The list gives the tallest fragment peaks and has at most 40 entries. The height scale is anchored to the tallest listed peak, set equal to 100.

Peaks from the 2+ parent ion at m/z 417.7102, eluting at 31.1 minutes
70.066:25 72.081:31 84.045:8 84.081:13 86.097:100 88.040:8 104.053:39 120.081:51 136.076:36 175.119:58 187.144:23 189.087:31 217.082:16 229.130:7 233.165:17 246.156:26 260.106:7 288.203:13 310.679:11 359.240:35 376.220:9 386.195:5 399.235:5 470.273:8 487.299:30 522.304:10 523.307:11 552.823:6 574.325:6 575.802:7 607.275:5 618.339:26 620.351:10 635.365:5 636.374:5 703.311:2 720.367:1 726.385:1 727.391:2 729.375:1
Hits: {"DTMQLAR": 0.99}
Chemical formula: C33H59N11O12S
Precursor mass error: -0.8 ppm
Protein: LINE-1 type transposase domain-containing protein 1 (L1td1, Q587J6)
Protein positions: 595-601
Taxon: Mus musculus
Assignments: 175.12 is y1, 246.16 is y2, 359.24 is y3, 487.30 is y4, 618.34 is y5, 217.08 is b2, 229.13 is y2-17, 470.27 is y4-17, 88.04 is a1, 189.09 is a2, 260.11 is MQ internal, 84.05 is imm(Q-17), 86.10 is imm(L/I), 104.05 is imm(M)

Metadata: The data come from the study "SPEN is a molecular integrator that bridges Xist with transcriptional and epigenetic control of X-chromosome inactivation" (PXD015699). Derived from Mus musculus. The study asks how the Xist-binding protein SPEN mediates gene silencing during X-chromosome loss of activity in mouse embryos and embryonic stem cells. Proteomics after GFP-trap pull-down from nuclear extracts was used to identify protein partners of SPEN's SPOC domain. The sample: material: nuclear extract; extract: GFP-trap immunoprecipitate. Proteins were cut into peptides with trypsin. Instrument and fragmentation method: Q Exactive HF-X, HCD.